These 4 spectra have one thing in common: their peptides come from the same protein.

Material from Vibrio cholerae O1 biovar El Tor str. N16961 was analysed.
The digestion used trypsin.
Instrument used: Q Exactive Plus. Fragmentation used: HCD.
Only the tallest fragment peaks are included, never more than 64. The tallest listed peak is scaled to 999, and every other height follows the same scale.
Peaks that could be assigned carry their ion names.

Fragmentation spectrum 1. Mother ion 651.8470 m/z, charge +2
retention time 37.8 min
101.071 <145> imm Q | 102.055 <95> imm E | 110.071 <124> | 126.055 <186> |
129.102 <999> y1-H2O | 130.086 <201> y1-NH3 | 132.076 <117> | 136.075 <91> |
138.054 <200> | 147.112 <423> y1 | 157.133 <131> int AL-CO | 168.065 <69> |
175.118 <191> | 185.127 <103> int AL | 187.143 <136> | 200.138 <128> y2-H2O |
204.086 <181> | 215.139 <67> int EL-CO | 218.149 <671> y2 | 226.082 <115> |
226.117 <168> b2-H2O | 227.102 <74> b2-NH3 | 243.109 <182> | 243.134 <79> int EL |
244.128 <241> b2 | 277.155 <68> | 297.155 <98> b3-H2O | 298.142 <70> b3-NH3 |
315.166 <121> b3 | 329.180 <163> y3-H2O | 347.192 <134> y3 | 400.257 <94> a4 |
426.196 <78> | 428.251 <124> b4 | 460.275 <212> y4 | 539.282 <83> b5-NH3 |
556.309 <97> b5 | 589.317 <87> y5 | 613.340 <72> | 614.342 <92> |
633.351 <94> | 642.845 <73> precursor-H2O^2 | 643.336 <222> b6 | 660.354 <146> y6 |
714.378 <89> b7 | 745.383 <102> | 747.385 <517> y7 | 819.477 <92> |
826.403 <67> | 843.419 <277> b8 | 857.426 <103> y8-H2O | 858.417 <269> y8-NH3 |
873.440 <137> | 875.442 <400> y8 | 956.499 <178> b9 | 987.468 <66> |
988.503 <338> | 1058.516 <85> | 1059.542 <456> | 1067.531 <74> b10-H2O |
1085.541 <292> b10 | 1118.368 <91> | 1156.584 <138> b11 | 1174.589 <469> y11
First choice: KDALQSAELEAK
ID confidence: firm, 99%

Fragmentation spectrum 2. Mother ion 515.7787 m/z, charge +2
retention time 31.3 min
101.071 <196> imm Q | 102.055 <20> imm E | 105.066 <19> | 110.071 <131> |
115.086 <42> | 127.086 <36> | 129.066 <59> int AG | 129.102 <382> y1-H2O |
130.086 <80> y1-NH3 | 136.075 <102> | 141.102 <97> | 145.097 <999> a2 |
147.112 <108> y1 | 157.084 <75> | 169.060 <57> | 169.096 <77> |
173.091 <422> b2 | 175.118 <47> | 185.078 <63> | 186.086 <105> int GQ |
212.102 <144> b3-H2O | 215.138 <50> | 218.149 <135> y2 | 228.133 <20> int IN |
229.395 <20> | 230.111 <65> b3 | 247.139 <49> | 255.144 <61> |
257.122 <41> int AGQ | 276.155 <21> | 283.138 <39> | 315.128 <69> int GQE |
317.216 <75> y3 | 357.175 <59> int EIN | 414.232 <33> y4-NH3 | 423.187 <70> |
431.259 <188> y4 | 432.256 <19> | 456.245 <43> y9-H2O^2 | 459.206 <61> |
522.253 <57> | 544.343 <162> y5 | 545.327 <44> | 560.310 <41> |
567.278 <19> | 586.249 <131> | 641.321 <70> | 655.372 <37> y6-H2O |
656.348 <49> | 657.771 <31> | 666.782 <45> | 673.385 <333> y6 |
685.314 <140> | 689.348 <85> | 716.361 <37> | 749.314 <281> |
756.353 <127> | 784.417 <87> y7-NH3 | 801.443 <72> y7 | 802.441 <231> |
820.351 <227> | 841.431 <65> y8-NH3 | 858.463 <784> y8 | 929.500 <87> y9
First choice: TAGQEINVAK
ID confidence: firm, 99%

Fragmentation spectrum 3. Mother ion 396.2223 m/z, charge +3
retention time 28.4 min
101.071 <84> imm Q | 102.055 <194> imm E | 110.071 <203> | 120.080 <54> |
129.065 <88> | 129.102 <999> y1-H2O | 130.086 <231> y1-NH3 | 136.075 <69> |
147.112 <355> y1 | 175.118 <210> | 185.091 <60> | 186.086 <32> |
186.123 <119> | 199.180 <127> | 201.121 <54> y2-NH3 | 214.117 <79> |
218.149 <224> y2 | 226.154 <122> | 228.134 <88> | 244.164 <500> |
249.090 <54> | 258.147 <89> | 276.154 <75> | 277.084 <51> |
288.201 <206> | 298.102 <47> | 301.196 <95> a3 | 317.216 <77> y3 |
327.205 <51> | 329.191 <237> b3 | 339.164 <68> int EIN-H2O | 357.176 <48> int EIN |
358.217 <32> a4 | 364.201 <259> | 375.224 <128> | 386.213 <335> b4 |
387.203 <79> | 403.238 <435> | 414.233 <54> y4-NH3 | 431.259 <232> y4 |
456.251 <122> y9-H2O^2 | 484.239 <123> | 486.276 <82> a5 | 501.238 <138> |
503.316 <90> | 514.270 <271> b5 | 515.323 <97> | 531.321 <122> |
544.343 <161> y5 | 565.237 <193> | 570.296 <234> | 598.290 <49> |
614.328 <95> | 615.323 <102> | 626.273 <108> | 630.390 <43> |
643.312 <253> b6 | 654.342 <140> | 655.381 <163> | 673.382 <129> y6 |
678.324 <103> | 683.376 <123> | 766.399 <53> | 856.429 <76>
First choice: RTAGQEINVAK
ID confidence: firm, 99%

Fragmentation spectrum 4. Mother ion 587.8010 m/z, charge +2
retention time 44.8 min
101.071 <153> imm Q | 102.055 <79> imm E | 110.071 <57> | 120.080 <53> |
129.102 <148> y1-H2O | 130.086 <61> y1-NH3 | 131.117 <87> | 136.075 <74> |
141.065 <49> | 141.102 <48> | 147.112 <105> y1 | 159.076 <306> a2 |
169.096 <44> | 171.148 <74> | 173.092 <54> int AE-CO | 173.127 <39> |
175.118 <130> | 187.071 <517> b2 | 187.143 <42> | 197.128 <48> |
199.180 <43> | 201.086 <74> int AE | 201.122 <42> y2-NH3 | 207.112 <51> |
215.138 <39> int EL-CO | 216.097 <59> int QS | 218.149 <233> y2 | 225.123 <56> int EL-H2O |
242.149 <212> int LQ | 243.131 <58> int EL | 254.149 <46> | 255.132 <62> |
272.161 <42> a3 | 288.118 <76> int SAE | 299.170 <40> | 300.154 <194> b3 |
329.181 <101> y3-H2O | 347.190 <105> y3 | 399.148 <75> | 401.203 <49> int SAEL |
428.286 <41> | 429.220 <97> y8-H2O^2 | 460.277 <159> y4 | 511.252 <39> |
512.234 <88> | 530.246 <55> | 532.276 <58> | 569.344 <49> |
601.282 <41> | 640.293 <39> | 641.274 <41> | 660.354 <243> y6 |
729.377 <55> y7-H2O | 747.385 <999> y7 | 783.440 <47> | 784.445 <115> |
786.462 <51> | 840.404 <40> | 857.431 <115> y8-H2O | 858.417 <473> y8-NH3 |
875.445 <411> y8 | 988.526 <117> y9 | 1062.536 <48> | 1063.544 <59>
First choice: DALQSAELEAK
ID confidence: firm, 99%

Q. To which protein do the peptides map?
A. Phenylalanine--tRNA ligase alpha subunit (pheS, Q9KSN7).

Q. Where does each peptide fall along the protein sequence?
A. RTAGQEINVAK (54-64), TAGQEINVAK (55-64), KDALQSAELEAK (75-86), DALQSAELEAK (76-86).

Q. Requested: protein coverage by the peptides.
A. In residues: 23 of 327, or 7%.